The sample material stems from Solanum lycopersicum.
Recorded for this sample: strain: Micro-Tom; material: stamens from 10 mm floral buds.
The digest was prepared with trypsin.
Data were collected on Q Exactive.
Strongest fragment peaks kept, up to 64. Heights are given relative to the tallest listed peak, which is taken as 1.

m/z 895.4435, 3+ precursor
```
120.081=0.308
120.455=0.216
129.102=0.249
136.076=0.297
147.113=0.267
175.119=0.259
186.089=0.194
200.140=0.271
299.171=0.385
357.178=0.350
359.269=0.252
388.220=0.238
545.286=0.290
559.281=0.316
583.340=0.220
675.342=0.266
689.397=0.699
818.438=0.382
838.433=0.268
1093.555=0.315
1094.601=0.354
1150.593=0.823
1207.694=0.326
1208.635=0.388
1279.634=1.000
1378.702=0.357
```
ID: GDPPHGQDKFVQVEGGFAC[Carbamidomethyl]ALDLVK [90%]
Modifications: carbamidomethylation on C19 | Molecular formula: C119H182N32O37S | Mass error: +0.8 ppm | Share of listed intensity explained: 43% | Measured neutral mass: 2683.309 Da | Residues whose order the peaks leave open: G1-Q12, G15-A18, C19-D22, L23-V24
Fragment ions: {"120.081": "F immonium", "129.102": "y1-H2O", "147.113": "y1", "357.178": "internal-QVE", "359.269": "y3", "818.438": "y7", "1150.593": "y11", "1279.634": "y12", "1378.702": "y13"}